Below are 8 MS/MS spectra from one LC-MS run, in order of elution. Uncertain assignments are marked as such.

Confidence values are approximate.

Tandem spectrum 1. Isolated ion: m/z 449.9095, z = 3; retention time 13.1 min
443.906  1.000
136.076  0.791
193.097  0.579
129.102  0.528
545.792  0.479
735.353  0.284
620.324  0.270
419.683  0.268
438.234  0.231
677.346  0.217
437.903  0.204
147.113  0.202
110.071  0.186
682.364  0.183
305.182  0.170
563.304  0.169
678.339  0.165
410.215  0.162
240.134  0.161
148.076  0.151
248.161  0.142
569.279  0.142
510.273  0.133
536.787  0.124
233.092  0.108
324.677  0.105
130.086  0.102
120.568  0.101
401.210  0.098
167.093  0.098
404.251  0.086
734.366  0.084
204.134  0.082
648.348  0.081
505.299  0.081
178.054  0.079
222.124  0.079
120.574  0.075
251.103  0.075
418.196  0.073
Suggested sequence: EKASLHLNNH[Carbamidomethyl]K
Probability correct: 70%
Other possibilities: n/a
Interpreted peaks: 147.113 = y1 +K; 569.279 = y4 +NNH[Carbamidomethyl]; 682.364 = y5 +L; 410.215 = y6(2+) +H; 510.273 = y8(2+) +SL; 545.792 = y9(2+) +A; 129.102 = y1-H2O; 130.086 = y1-NH3; 536.787 = y9-H2O(2+); 240.134 = b2-H2O; 120.568 = b2-H2O(2+); 648.348 = b6-H2O; 324.677 = b6-H2O(2+); 443.906 = p-H2O(3+); 110.071 = imm H

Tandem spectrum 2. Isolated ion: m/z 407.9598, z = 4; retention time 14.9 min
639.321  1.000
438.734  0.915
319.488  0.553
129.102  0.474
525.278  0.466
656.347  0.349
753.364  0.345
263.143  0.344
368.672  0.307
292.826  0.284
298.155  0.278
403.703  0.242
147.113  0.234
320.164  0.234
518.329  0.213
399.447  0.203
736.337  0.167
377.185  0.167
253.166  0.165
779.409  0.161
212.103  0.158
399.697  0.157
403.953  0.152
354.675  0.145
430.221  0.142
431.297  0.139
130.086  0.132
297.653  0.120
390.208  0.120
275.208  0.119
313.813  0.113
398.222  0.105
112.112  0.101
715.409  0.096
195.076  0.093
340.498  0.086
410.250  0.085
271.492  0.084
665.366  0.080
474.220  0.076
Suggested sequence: [Delta:H(2)C(2)]-IRNDNNPNM[Oxidation]SGVKK
Probability correct: 75%
Other possibilities: n/a
Interpreted peaks: 147.113 = y1 +K; 275.208 = y2 +K; 431.297 = y4 +GV; 518.329 = y5 +S; 665.366 = y6 +M[Oxidation]; 779.409 = y7 +N; 390.208 = y7(2+); 438.734 = y8(2+) +P; 292.826 = y8(3+); 410.250 = b3 +[Delta:H(2)C(2)]-IRN; 525.278 = b4 +D; 263.143 = b4(2+); 639.321 = b5 +N; 320.164 = b5(2+); 753.364 = b6 +N; 377.185 = b6(2+); 129.102 = y1-H2O; 130.086 = y1-NH3; 715.409 = y7-CH4SO; 430.221 = y8-NH3(2+); 736.337 = b6-NH3; 368.672 = b6-NH3(2+); 474.220 = b8-NH3(2+); 112.112 = a1; 403.703 = p-NH3(4+); 212.103 = int. NP; 403.953 = p-NH3(4+) M+1

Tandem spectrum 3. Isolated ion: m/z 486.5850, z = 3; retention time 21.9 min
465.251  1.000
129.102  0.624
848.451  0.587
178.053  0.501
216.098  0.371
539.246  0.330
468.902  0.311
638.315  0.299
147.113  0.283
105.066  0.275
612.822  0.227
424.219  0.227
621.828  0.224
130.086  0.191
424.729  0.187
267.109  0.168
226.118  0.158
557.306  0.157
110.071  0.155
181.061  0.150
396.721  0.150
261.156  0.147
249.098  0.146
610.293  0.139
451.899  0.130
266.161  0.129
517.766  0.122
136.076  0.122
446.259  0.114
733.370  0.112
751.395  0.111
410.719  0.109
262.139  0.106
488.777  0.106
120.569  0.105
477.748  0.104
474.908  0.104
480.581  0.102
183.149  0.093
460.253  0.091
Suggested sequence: SQEHKPLVDYNK
Probability correct: 99%
Other possibilities: n/a
Theoretical neutral mass: 1456.7310 Da; Error: +1.5 ppm; Matched intensity: 61%; Bonds covered: 10 of 11; Taxon: Caenorhabditis elegans
Interpreted peaks: 147.113 = y1 +K; 261.156 = y2 +N; 424.219 = y3 +Y; 539.246 = y4 +D; 638.315 = y5 +V; 751.395 = y6 +L; 848.451 = y7 +P; 424.729 = y7(2+); 488.777 = y8(2+) +K; 557.306 = y9(2+) +H; 621.828 = y10(2+) +E; 216.098 = b2 +SQ; 610.293 = b5 +EHK; 410.719 = b7(2+) +PL; 460.253 = b8(2+) +V; 517.766 = b9(2+) +D; 129.102 = y1-H2O; 130.086 = y1-NH3; 612.822 = y10-H2O(2+); 480.581 = p-H2O(3+); 249.098 = int. EH-H2O; 266.161 = int. HK; 267.109 = int. EH; 110.071 = imm H; 136.076 = imm Y

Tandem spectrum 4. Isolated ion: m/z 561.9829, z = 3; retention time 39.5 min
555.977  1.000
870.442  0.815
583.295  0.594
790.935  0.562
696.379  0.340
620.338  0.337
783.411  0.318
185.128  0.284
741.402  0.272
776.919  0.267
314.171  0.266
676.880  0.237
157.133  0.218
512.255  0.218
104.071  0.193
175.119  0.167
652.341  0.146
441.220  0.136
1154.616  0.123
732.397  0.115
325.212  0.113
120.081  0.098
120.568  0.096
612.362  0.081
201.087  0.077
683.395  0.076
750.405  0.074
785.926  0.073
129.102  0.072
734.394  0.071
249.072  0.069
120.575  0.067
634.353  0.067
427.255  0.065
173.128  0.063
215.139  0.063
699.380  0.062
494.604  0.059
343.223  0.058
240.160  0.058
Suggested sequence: TRIAELKSSIAAHER as its M+2 isotope
Probability correct: 98%
Other possibilities: n/a
Theoretical neutral mass: 1680.9271 Da; Matched intensity: 45%; Bonds covered: 7 of 14; Taxon: Caenorhabditis elegans
Interpreted peaks: 175.119 = y1 +R; 441.220 = y3 +HE; 512.255 = y4 +A; 583.295 = y5 +A; 696.379 = y6 +I; 783.411 = y7 +S; 870.442 = y8 +S; 120.575 = b2-H2O(2+); 612.362 = b12-H2O(2+); 157.133 = int. IA-CO; 185.128 = int. IA; 201.087 = int. AE; 314.171 = int. IAE; 427.255 = int. IAEL

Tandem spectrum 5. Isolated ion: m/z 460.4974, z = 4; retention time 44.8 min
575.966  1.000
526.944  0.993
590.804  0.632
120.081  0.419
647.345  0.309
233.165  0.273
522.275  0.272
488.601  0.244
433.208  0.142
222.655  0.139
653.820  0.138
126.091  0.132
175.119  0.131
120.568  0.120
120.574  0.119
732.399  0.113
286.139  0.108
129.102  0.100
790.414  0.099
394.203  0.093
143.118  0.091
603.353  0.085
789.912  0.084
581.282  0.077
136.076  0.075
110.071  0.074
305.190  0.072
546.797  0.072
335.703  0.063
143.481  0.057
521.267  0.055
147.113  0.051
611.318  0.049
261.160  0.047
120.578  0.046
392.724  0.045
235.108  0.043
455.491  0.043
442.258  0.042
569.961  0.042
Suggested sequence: LFDK[Acetyl]IHC[Carbamidomethyl]VNPEIRR
Probability correct: 85%
Other possibilities: n/a
Theoretical neutral mass: 1837.9621 Da; Error: -0.9 ppm; Matched intensity: 83%; Bonds covered: 11 of 13; Taxon: Caenorhabditis elegans
Interpreted peaks: 175.119 = y1 +R; 222.655 = y3(2+) +IR; 335.703 = y5(2+) +PE; 392.724 = y6(2+) +N; 442.258 = y7(2+) +V; 522.275 = y8(2+) +C[Carbamidomethyl]; 590.804 = y9(2+) +H; 394.203 = y9(3+); 647.345 = y10(2+) +I; 732.399 = y11(2+) +K[Acetyl]; 488.601 = y11(3+); 789.912 = y12(2+) +D; 526.944 = y12(3+); 575.966 = y13(3+) +F; 261.160 = b2 +LF; 233.165 = a2; 286.139 = int. DK[Acetyl]; 433.208 = int. FDK[Acetyl]; 581.282 = int. K[Acetyl]IHC[Carbamidomethyl]; 110.071 = imm H; 120.081 = imm F; 126.091 = imm K(ac)-NH3; 143.118 = imm K(ac); 790.414 = y12(2+) M+1

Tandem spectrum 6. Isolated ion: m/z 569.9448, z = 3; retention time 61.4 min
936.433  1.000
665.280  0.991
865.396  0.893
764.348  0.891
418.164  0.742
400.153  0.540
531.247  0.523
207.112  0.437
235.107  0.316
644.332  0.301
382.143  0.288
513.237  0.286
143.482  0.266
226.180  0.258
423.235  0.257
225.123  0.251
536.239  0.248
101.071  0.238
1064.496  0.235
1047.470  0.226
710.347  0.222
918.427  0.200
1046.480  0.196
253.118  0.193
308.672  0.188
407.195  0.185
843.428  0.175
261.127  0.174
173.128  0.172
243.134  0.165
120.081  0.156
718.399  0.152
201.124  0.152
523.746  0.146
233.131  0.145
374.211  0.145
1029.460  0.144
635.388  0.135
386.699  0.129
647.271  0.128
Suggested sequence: [Acetyl]-EVM[Oxidation]LLQATVEEMEK
Probability correct: 80%
Other possibilities: n/a
Interpreted peaks: 407.195 = y3 +MEK; 536.239 = y4 +E; 665.280 = y5 +E; 764.348 = y6 +V; 865.396 = y7 +T; 936.433 = y8 +A; 1064.496 = y9 +Q; 418.164 = b3 +[Acetyl]-EVM[Oxidation]; 531.247 = b4 +L; 644.332 = b5 +L; 843.428 = b7 +QA; 647.271 = y5-H2O; 918.427 = y8-H2O; 1046.480 = y9-H2O; 1047.470 = y9-NH3; 523.746 = y9-H2O(2+); 710.347 = y12-H2O(2+); 253.118 = b2-H2O; 400.153 = b3-H2O; 513.237 = b4-H2O; 243.134 = a2; 173.128 = int. TV-CO; 201.124 = int. TV; 233.131 = int. M[Oxidation]L-CO; 261.127 = int. M[Oxidation]L; 374.211 = int. M[Oxidation]LL; 101.071 = imm Q

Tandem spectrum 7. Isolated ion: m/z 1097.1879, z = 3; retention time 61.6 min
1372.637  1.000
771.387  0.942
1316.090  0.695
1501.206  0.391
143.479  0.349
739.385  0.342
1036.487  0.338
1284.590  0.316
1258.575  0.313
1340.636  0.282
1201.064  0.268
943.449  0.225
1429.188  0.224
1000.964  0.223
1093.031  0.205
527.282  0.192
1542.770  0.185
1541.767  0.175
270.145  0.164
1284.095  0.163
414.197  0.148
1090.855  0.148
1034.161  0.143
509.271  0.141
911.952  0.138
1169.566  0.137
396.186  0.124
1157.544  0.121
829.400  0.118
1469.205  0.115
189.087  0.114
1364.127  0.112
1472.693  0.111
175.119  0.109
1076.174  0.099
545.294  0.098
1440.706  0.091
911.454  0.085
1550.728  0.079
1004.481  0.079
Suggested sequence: STVGSILDDSELADTQDPSTNRAM[Oxidation]IFFWR as its M+1 isotope
Probability correct: 85%
Other possibilities: STVGSILDDSELADTQDPSTNRAMIFFW[Oxidation]R as its M+1 isotope (prob. 15%)
The peaks do not settle the modification site.
Theoretical neutral mass: 3287.5405 Da; Matched intensity: 89%; Bonds covered: 15 of 28; Taxon: Caenorhabditis elegans
Interpreted peaks under the best match: 175.119 = y1 +R; 1541.767 = y12; 771.387 = y12(2+); 943.449 = y15(2+) +TQD; 1000.964 = y16(2+) +D; 1036.487 = y17(2+) +A; 1093.031 = y18(2+) +L; 1157.544 = y19(2+) +E; 1201.064 = y20(2+) +S; 1258.575 = y21(2+) +D; 1316.090 = y22(2+) +D; 1372.637 = y23(2+) +L; 1429.188 = y24(2+) +I; 1472.693 = y25(2+) +S; 1501.206 = y26(2+) +G; 1550.728 = y27(2+) +V; 1034.161 = y27(3+); 189.087 = b2 +ST; 545.294 = b6; 739.385 = y12-CH4SO(2+); 911.454 = y15-CH4SO(2+); 1004.481 = y17-CH4SO(2+); 1284.095 = y22-CH4SO(2+); 1340.636 = y23-CH4SO(2+); 1364.127 = y23-NH3(2+); 1469.205 = y26-CH4SO(2+); 270.145 = b3-H2O; 414.197 = b5-H2O; 527.282 = b6-H2O; 1090.855 = p-H2O(3+); 911.952 = y15-CH4SO(2+) M+1; 1284.590 = y22-CH4SO(2+) M+1; 1542.770 = y12 M+1

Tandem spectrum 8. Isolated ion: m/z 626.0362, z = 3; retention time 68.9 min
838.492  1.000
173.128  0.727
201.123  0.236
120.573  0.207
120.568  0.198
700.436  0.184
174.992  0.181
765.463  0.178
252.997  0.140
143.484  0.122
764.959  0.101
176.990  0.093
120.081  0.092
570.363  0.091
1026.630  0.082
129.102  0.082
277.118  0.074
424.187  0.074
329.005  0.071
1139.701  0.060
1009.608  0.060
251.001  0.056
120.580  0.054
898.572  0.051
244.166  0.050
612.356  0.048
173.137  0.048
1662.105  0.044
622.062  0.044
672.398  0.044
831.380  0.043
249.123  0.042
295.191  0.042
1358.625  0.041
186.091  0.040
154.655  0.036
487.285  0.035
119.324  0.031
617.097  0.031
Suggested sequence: TVFEFLIQLLK[Carbamidomethyl]DKPK
Probability correct: 50%
Other possibilities: TVFEFLIQLLKDK[Carbamidomethyl]PK (prob. 15%); TVFEFLIQLLKD[Carbamidomethyl]KPK (prob. 5%)
The peaks do not settle the modification site.
Interpreted peaks under the best match: 244.166 = y2 +PK; 487.285 = y4 +DK; 672.398 = y5 +K[Carbamidomethyl]; 898.572 = y7 +LL; 1026.630 = y8 +Q; 570.363 = y9(2+) +I; 700.436 = y11(2+) +FL; 764.959 = y12(2+) +E; 838.492 = y13(2+) +F; 201.123 = b2 +TV; 129.102 = y1-H2O; 1009.608 = y8-NH3; 173.128 = a2; 249.123 = int. FE-CO; 277.118 = int. FE; 424.187 = int. FEF; 120.081 = imm F; 765.463 = y12(2+) M+1

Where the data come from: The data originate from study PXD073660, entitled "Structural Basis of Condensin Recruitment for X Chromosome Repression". Taxon: Caenorhabditis elegans. Recombinant proteins cross-linked with 0.5 mM BS3, cross-linked bands excised from SDS-PAGE, in-gel trypsin digest; Vanquish Neo with 50 cm µPAC Neo column, 60 min gradient; Orbitrap Ascend DDA, stepped HCD. Recorded for this sample: treatment: BS3 cross-linking; dose: 0.5 mM BS3; extract: in-gel trypsin digest of cross-linked bands. Peptides were generated by digestion with trypsin. Data acquired on Orbitrap Ascend.